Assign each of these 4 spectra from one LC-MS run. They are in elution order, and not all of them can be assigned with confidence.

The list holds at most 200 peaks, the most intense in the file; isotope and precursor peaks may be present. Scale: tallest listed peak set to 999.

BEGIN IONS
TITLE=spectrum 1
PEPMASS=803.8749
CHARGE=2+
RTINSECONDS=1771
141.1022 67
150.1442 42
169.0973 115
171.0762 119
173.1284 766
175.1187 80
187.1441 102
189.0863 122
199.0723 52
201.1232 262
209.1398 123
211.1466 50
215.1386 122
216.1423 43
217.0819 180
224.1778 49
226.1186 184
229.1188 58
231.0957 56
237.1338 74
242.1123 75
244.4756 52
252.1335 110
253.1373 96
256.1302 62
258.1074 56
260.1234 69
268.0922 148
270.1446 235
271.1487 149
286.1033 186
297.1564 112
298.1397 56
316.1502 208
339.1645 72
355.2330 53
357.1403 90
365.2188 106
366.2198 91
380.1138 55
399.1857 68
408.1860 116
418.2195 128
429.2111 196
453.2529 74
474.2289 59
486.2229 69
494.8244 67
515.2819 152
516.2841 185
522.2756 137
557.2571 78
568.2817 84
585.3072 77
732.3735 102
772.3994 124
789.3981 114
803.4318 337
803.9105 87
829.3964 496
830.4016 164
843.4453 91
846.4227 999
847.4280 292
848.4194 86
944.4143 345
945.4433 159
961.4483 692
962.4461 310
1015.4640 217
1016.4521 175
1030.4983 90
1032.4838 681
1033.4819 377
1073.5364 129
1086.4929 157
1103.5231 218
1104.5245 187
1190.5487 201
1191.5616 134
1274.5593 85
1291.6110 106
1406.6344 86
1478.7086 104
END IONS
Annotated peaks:
m/z 175.1187: y1+ +R
m/z 945.4433: y8+
m/z 1032.4838: y9+ +S
m/z 169.0973: b2+ +PA
m/z 256.1302: b3+ +S
m/z 1030.4983: b10+
m/z 1274.5593: b12+ +ED
m/z 141.1022: a2+
m/z 1033.4819: y9+ isotope
Plausible peptides:
- PASVYGSPRDEDASR [uncertain, 60%]
- other [uncertain, 40%]

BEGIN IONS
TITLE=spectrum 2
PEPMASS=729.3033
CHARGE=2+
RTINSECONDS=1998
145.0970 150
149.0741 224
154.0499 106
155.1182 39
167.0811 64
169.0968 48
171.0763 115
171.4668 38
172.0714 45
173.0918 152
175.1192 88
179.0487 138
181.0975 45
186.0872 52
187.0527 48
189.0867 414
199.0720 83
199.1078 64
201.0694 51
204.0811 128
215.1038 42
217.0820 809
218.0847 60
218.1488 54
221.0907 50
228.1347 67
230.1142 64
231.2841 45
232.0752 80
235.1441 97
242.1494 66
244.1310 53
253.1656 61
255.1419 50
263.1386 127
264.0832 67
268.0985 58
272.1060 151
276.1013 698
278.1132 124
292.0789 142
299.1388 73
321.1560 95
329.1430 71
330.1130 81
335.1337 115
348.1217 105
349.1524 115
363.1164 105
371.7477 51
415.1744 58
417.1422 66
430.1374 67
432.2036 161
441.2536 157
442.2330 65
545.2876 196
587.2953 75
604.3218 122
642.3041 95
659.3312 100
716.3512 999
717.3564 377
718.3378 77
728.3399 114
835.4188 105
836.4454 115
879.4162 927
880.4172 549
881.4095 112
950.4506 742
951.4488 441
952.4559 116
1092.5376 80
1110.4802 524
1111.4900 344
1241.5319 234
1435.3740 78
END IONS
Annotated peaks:
m/z 179.0487: y1+ +C[Carbamidomethyl]
m/z 276.1013: y2+ +P
m/z 432.2036: y3+ +R
m/z 545.2876: y4+ +L
m/z 659.3312: y5+ +N
m/z 716.3512: y6+ +G
m/z 879.4162: y7+ +Y
m/z 950.4506: y8+ +A
m/z 1110.4802: y9+ +C[Carbamidomethyl]
m/z 1241.5319: y10+ +M
m/z 217.0820: b2+ +SE
m/z 348.1217: b3+ +M
m/z 415.1744: y3-NH3+
m/z 642.3041: y5-NH3+
m/z 199.0720: b2-H2O+
m/z 330.1130: b3-H2O+
m/z 189.0867: a2+
m/z 172.0714: int. GN
m/z 204.0811: int. C[Carbamidomethyl]A-CO
m/z 221.0907: int. YG
m/z 228.1347: int. NL
m/z 232.0752: int. C[Carbamidomethyl]A
m/z 264.0832: int. MC[Carbamidomethyl]-CO
m/z 292.0789: int. MC[Carbamidomethyl]
m/z 335.1337: int. YGN
m/z 363.1164: int. MC[Carbamidomethyl]A
m/z 441.2536: int. GNLR
m/z 218.0847: b2+ isotope
m/z 717.3564: y6+ isotope
m/z 880.4172: y7+ isotope
m/z 951.4488: y8+ isotope
m/z 952.4559: y8+ 2nd isotope
m/z 1111.4900: y9+ isotope
Plausible peptides:
- SEMC[Carbamidomethyl]AYGNLRPC[Carbamidomethyl] [secure, 99%]

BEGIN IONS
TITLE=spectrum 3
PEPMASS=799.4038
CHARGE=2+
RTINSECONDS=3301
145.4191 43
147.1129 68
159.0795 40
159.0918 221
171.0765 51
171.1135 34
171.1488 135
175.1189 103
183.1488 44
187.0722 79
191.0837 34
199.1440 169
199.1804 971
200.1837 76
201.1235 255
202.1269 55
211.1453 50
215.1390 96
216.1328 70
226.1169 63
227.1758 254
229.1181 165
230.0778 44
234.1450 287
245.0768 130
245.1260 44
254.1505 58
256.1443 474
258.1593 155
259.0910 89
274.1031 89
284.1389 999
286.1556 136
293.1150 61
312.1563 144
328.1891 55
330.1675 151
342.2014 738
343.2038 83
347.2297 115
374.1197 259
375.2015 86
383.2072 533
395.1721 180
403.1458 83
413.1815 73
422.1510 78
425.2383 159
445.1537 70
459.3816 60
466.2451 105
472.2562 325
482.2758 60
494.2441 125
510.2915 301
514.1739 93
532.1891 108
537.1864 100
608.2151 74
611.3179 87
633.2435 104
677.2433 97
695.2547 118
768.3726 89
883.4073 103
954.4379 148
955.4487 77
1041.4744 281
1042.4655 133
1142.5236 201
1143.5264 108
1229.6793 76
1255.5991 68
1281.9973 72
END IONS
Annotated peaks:
m/z 147.1129: y1+ +K
m/z 234.1450: y2+ +S
m/z 347.2297: y3+ +I
m/z 510.2915: y4+ +Y
m/z 768.3726: y6+ +EE
m/z 883.4073: y7+ +D
m/z 954.4379: y8+ +A
m/z 1041.4744: y9+ +S
m/z 1142.5236: y10+ +T
m/z 1255.5991: y11+ +L
m/z 227.1758: b2+ +LI
m/z 342.2014: b3+ +D
m/z 216.1328: y2-H2O+
m/z 199.1804: a2+
m/z 274.1031: int. SAD
m/z 312.1563: int. DLT-H2O
m/z 330.1675: int. DLT
m/z 374.1197: int. DEE
m/z 403.1458: int. SADE
m/z 445.1537: int. ADEE
m/z 537.1864: int. DEEY
m/z 200.1837: a2+ isotope
m/z 343.2038: b3+ isotope
m/z 955.4487: y8+ isotope
m/z 1143.5264: y10+ isotope
Plausible peptides:
- LIDLTSADEEYISK at M+1 [secure, 99%]

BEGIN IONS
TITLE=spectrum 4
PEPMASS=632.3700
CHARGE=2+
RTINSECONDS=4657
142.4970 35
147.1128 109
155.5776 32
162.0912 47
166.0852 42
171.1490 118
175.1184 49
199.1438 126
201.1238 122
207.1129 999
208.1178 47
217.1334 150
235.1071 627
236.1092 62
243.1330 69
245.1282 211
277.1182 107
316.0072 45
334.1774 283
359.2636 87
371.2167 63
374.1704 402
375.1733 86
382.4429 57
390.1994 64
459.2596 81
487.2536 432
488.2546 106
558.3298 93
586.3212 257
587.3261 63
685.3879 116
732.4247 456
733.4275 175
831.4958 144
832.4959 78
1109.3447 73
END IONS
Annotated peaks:
m/z 147.1128: y1+ +K
m/z 359.2636: y3+ +LV
m/z 732.4247: y6+ +PFE
m/z 831.4958: y7+ +V
m/z 235.1071: b2+ +SF
m/z 334.1774: b3+ +V
m/z 207.1129: a2+
m/z 171.1490: int. VV-CO
m/z 199.1438: int. VV
m/z 217.1334: int. PF-CO
m/z 243.1330: int. EL
m/z 245.1282: int. PF
m/z 277.1182: int. FE
m/z 374.1704: int. PFE
m/z 390.1994: int. FEL
m/z 487.2536: int. PFEL
m/z 586.3212: int. PFELV
m/z 208.1178: a2+ isotope
m/z 236.1092: b2+ isotope
m/z 375.1733: int. PFE isotope
m/z 488.2546: int. PFEL isotope
m/z 587.3261: int. PFELV isotope
m/z 733.4275: y6+ isotope
m/z 832.4959: y7+ isotope
Plausible peptides:
- SFVVVPFELVK [secure, 99%]

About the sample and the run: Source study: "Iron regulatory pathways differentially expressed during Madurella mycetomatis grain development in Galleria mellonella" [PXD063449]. Sample origin: Madurella mycetomatis. Madurella mycetomatis grain formation was studied in a Galleria mellonella larval infection model by transcriptomics. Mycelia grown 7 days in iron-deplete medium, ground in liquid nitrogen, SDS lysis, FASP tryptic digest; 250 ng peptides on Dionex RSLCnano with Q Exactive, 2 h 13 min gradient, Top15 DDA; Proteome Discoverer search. Sample details: strain: MM55; material: mycelia; treatment: iron limitation; time: 7 days; medium: iron-deplete yeast nitrogen base with glucose and glutamine, pH 6.5; extract: SDS lysate, FASP tryptic digest. The digesting enzyme was trypsin. Mass spectrometer: Q Exactive. Fragmentation method: HCD.